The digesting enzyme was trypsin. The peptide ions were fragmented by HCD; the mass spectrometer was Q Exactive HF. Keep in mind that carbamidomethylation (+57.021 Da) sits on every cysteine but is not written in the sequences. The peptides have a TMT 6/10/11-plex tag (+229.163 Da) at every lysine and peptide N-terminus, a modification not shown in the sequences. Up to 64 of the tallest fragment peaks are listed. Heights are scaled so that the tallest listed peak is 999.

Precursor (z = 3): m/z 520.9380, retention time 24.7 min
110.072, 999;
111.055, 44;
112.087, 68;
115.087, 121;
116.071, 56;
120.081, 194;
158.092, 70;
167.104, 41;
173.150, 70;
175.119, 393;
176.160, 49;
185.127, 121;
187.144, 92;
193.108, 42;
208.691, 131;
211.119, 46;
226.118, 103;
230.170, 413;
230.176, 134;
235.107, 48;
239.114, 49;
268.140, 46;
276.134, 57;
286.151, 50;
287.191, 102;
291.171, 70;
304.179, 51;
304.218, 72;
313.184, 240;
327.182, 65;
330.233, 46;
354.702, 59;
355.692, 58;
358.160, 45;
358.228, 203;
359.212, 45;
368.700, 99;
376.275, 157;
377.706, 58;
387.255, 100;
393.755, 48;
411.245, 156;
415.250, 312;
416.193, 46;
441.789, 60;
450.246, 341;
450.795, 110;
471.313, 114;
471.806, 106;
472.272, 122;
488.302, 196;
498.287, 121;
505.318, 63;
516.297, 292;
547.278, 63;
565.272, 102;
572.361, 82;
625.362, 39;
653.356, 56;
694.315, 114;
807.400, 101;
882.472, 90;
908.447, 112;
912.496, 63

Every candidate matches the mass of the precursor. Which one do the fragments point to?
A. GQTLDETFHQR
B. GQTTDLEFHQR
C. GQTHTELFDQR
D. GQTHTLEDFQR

Selected: D, GQTHTLEDFQR.

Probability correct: 99%
Ion assignments: 175.12 [y1], 450.25 [y3], 565.27 [y4], 694.32 [y5], 807.40 [y6], 908.45 [y7], 287.19 [b1], 415.25 [b2], 516.30 [b3], 653.36 [b4], 327.18 [b4(2+)], 377.71 [b5(2+)], 158.09 [y1-17], 286.15 [y2-17], 498.29 [b3-18], 368.70 [b5-18(2+)], 547.28 [b8-18(2+)], 387.26 [a2], 488.30 [a3], 625.36 [a4], 211.12 [internal-TH-28], 239.11 [internal-TH], 276.13 [internal-FQ], 358.16 [internal-LED], 110.07 [Imm-H], 112.09 [Imm-R-17], 120.08 [Imm-F], 230.17 [whole tag]